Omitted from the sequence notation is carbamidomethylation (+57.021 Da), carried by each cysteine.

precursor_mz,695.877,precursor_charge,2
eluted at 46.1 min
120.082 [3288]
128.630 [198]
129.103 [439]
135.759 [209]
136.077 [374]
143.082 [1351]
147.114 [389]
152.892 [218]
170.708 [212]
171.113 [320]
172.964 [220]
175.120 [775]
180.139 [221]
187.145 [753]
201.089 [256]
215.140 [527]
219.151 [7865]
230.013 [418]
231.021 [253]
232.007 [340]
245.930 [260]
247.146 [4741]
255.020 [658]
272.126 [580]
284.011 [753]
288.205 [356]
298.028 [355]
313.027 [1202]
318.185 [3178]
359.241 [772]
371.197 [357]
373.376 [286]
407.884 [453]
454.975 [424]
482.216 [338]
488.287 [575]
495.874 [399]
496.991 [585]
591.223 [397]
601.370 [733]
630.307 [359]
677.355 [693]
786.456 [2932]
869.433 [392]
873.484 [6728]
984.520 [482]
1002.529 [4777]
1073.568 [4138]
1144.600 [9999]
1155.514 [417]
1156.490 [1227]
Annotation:
175.12	y1 +R
288.21	y2 +L
359.24	y3 +A
488.29	y4 +E
601.37	y5 +L
786.46	y7 +GQ
873.48	y8 +S
1002.53	y9 +Q(+0.98)
1073.57	y10 +A
1144.60	y11 +A
247.15	b2 +FV
318.19	b3 +A
984.52	y9-H2O
219.15	a2
143.08	int(AA)
171.11	int(VA)
201.09	int(AQ(+0.98))
272.13	int(AAQ(+0.98))
371.20	int(QLE)
120.08	imm(F)
Best hit: FVAAQ(+0.98)SGQLEALR
Posterior probability: 99%
Formula: C61H99N17O20; Calculated mass: 1389.7252 Da; Bonds covered: 10 of 12; Precursor neutral mass: 1389.739 Da

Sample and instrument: The sample was sourced from Homo sapiens. Method used for fragmentation: HCD.